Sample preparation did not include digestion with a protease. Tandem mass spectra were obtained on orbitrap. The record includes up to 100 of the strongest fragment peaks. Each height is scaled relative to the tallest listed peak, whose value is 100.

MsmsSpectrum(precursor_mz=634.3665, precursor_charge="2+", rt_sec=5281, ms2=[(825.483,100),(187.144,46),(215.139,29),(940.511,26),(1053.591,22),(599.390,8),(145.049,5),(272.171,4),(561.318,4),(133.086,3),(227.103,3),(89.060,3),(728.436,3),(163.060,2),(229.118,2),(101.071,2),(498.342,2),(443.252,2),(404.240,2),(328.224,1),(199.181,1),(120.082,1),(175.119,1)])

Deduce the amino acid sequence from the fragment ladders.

Neutral mass 1266.718 Da (precursor m/z 634.3665, 2+).

y ions, from the C-terminus, starting at water plus a proton (19.018):
y1 175.119: +156.101 = R
y2 272.171: +97.052 = P
y4 498.342: +226.171 = tentatively L/I + L/I
y5 599.390: +101.048 = T
y6 728.436: +129.046 = E
y7 825.483: +97.047 = P
y8 940.511: +115.028 = D
y9 1053.591: +113.080 = L/I
Remainder from the last y ion to MH+: 214.13 = maybe L/I + T; order not shown

b ions in order from the N-terminus, measured from a proton (1.007):
b2 215.139: +214.132 = maybe L/I + T; order not shown
b3 328.224: +113.085 = L/I
b4 443.252: +115.028 = D

The steps fix [gap 214.132]LDPET[gap 226.171]PR, where a mass stands for residues that they leave open. L stands for leucine or isoleucine, which have the same mass.

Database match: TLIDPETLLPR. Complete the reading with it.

TL accounts for the 214.132 gap (calc. 214.132).
LL accounts for the 226.171 gap (calc. 226.168).
Its calculated mass is 1266.718 Da, and the precursor gives 1266.718.

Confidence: 99%
Annotation:
175.12	y1
187.14	a2
215.14	b2
227.10	PE internal
229.12	ID internal
272.17	y2
328.22	b3
404.24	y7-H2O++
443.25	b4
498.34	y4
599.39	y5
728.44	y6
825.48	y7
940.51	y8
1053.59	y9